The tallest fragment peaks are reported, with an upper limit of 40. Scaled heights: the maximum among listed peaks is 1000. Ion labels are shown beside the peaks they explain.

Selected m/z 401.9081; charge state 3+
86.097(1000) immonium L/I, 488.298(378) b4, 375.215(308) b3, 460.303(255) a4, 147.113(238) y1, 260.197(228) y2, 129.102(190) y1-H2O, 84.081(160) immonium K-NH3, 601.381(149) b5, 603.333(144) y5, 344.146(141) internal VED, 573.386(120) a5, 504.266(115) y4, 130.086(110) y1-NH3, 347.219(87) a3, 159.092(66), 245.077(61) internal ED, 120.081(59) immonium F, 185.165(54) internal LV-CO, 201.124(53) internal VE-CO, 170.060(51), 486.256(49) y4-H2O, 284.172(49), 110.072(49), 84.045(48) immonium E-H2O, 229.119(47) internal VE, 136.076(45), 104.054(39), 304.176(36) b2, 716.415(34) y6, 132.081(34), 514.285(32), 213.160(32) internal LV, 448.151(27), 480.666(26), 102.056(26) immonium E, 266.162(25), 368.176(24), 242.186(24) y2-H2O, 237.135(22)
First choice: RFALLVEDLK [0.99]
PTMs: none
Formula: C56H94N14O15
Precursor mass error: +0.1 ppm
Intensity explained: 89%
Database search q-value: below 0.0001
Observed mass: 1202.702 Da
Order not shown by the fragments: R1-F2, E7-D8

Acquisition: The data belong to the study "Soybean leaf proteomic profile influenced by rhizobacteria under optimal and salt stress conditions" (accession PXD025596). Taxon: Glycine max. The sample: material: leaf; setting: growth chamber, vermiculite; time: 28 days after planting. enzyme=trypsin. Spectra were acquired on Q Exactive HF.